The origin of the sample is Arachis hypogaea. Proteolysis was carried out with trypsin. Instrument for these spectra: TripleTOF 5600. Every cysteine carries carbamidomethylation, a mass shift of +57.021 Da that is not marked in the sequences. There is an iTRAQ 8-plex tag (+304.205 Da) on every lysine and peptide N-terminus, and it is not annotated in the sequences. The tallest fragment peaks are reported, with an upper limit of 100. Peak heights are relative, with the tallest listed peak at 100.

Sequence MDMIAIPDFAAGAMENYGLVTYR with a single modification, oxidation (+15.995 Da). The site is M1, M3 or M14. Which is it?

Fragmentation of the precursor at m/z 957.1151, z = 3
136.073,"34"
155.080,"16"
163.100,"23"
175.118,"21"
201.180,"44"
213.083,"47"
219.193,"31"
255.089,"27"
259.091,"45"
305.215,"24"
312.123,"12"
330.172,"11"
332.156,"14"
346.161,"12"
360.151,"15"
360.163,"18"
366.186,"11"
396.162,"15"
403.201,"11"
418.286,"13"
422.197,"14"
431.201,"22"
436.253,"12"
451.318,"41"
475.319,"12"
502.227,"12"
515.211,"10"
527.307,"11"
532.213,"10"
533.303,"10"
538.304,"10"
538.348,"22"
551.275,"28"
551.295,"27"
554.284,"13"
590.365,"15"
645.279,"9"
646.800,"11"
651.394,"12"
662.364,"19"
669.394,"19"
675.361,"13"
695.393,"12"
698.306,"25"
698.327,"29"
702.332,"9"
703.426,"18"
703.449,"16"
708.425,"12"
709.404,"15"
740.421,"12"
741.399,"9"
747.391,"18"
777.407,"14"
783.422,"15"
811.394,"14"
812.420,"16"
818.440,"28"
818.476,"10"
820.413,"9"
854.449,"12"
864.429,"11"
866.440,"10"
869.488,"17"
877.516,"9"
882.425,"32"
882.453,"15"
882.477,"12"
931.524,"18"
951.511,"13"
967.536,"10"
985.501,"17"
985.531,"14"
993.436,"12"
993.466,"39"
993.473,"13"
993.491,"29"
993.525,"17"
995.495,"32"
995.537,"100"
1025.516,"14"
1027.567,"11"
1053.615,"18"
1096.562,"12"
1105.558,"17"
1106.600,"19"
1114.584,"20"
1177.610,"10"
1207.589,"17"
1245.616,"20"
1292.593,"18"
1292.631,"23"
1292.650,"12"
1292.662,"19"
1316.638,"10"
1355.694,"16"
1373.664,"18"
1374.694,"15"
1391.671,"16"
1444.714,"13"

M3 bears the modification, and the peptide is MDM[Oxidation]IAIPDFAAGAMENYGLVTYR. Modification at M3 explains b1 at 436.253 and b2 at 551.275; modification at M1 does not. Modification at M3 explains b3 at 698.306, b5 at 882.425 and b6 at 995.537; modification at M14 does not.

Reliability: 98%
Marked peaks: 136.073 immonium Y; 175.118 y1; 305.215 whole tag; 422.197 y3-17; 436.253 b1; 502.227 int(PDFAA); 538.304 y4; 551.275 b2; 651.394 y5; 698.306 b3; 811.394 b4; 818.440 b5-64; 854.449 y7-17; 864.429 b5-18; 882.425 b5; 931.524 b6-64; 985.501 y8; 995.537 b6; 1096.562 y9-18; 1207.589 b8; 1245.616 y10; 1316.638 y11; 1373.664 y12; 1444.714 y13